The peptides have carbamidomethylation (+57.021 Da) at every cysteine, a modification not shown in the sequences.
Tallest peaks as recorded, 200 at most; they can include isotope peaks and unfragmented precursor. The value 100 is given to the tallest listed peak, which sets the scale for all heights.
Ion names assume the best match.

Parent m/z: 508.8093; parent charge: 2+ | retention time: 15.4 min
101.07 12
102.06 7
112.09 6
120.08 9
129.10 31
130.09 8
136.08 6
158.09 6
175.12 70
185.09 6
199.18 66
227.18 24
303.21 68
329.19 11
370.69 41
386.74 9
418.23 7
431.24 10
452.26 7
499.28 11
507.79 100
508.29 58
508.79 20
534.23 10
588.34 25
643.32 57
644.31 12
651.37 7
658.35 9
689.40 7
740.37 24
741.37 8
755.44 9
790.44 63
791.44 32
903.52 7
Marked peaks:
ion	m/z
y1 +R	175.12
y2 +K	303.21
y5 +AVD	588.34
y6 +T	689.40
y7 +T	790.44
y8 +I	903.52
y8^2+	452.26
b2 +II	227.18
y1-NH3	158.09
a2	199.18
imm(R-NH3)	112.09
y7 isotope	791.44
ID: IITTAVDKR
Certainty: 99%
Mods: none | Intensity explained: 44% | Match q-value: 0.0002 | Protein's organism: Homo sapiens | Precursor neutral mass: 1015.604 Da

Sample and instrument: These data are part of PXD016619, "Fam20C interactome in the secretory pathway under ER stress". Taxonomy: Homo sapiens. Conditions of this sample: strain: HepG2; material: cells; genotype: FLAG-tagged Fam20C overexpression; extract: anti-FLAG immunoprecipitation, in-gel digest. Protease used: trypsin. Instrument: Q Exactive, HCD.